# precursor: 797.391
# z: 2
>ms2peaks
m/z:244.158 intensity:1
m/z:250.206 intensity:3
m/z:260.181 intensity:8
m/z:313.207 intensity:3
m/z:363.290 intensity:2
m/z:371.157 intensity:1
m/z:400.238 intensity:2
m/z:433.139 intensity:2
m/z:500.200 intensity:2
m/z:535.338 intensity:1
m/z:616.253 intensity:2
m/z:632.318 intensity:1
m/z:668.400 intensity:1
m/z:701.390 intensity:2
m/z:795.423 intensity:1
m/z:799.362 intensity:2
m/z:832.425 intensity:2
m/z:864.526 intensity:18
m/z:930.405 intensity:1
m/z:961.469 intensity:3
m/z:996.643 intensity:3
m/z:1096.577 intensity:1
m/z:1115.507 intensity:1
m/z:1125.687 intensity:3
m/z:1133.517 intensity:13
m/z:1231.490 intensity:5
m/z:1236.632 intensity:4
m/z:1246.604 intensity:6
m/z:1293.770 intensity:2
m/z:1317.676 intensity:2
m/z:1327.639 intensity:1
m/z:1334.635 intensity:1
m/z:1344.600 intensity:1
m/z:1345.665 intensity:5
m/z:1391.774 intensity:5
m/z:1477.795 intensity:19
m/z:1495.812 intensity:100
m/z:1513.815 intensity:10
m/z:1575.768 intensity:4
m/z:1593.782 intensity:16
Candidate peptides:
1. R[Label:13C(6)]PAS[Phospho]MAVMEGDLVK[Label:2H(4)]: firm
Elemental formula: C57[13C]6H107[2H]4N18O23PS2; Explained intensity: 32%; Cleavages seen: 7 of 13; Protein: Rho GTPase-activating protein 17 (ARHGAP17, Q68EM7); Species: Homo sapiens; Measured neutral mass: 1592.767 Da; Residues whose order the peaks leave open: R1-P2, A3-S4, M5-V7, G10-D11, V13-K14
Annotated peaks: [(250.206, "y2"), (363.290, "y3"), (535.338, "y5"), (795.423, "y7"), (1096.577, "y10"), (260.181, "b2"), (799.362, "b7"), (930.405, "b8"), (1231.490, "b11"), (616.253, "b11++"), (1236.632, "y12-H3PO4"), (313.207, "b3-H2O"), (400.238, "b4-H3PO4"), (701.390, "b7-H3PO4"), (832.425, "b8-H3PO4"), (961.469, "b9-H3PO4"), (1133.517, "b11-H3PO4"), (1246.604, "b12-H3PO4"), (1345.665, "b13-H3PO4"), (1593.782, "p"), (433.139, "int. MEGD")]

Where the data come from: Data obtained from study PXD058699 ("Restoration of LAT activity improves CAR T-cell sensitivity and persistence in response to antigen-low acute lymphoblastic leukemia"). Sample: Homo sapiens. Cleaved with trypsin. The peptides were measured on Q Exactive HF-X. Fragments with a clear isotope pattern were recalculated as singly charged ions.